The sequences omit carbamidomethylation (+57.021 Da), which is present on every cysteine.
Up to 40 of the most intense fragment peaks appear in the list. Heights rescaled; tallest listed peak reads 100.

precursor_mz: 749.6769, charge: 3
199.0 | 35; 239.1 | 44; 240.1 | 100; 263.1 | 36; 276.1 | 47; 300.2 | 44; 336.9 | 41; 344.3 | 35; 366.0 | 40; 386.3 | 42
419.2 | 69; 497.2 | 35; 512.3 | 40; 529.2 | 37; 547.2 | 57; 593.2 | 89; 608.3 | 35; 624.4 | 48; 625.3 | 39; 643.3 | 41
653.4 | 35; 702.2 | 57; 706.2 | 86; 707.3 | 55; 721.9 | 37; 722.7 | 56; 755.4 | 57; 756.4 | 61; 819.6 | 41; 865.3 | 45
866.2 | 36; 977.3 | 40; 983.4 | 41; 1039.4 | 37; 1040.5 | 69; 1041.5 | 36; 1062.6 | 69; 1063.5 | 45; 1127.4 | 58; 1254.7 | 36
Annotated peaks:
- y(4)(2+) or b(2)-17, 240.1
- y(5), 593.2
- y(6), 706.2
- y(2)-18, 276.1
- b(7), 865.3
- b(3), 386.3
- b(17)(2+), 977.3
- y(9), 1039.4
- y(11), 1254.7
- b(8)(2+), 497.2
Sequence: QKEN(+0.98)GCFQQSGYLLNNAM(+15.99)K
P(correct): 0.70
Measured neutral mass: 2246.009 Da

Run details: Sample species: Mus musculus. The enzyme used for digestion was trypsin. The fragment scans are low resolution (about ±0.5 m/z).